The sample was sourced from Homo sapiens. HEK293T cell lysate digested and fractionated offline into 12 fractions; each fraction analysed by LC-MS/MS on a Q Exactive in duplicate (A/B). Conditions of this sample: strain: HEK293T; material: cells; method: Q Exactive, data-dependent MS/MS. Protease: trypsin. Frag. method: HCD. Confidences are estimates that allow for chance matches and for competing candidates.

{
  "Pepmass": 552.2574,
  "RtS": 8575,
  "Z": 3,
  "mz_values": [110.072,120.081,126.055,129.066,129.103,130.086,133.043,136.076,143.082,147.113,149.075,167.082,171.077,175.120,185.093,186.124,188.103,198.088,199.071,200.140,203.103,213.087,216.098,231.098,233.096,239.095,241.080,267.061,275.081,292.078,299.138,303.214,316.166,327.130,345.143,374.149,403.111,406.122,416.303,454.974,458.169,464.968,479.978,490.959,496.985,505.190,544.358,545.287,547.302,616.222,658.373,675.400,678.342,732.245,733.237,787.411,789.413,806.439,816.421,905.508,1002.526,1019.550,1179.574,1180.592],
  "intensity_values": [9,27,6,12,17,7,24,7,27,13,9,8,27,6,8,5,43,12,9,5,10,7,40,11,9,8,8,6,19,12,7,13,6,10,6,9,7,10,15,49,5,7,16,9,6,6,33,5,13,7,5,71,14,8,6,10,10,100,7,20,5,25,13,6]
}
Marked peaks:
- y1 +K, 147.11
- y2 +R, 303.21
- y3 +L, 416.30
- y4 +Q, 544.36
- y5 +M, 675.40
- y6 +M, 806.44
- y7 +V, 905.51
- y8 +N, 1019.55
- y9 +C(cam), 1179.57
- b2 +NT, 216.10
- b3 +E, 345.14
- y1-H2O, 129.10
- y1-NH3, 130.09
- y3-NH3^2, 200.14
- y5-NH3, 658.37
- y6-NH3, 789.41
- y8-NH3, 1002.53
- b2-H2O, 198.09
- b2-NH3, 199.07
- b3-H2O, 327.13
- b4-H2O, 458.17
- b6-H2O, 732.25
- a2, 188.10
- int(TE-CO), 203.10
- int(TE-H2O), 213.09
- int(TE), 231.10
- int(C(cam)N), 275.08
- int(MC(cam)), 292.08
- int(C(cam)NV), 374.15
- int(MC(cam)N), 406.12
- int(MC(cam)NV), 505.19
- immonium C(cam), 133.04
Possible sequences: {"NTEMC(cam)NVMMQLRK": "99%"}
Theoretical neutral mass: 1653.7459 Da | Intensity explained: 62%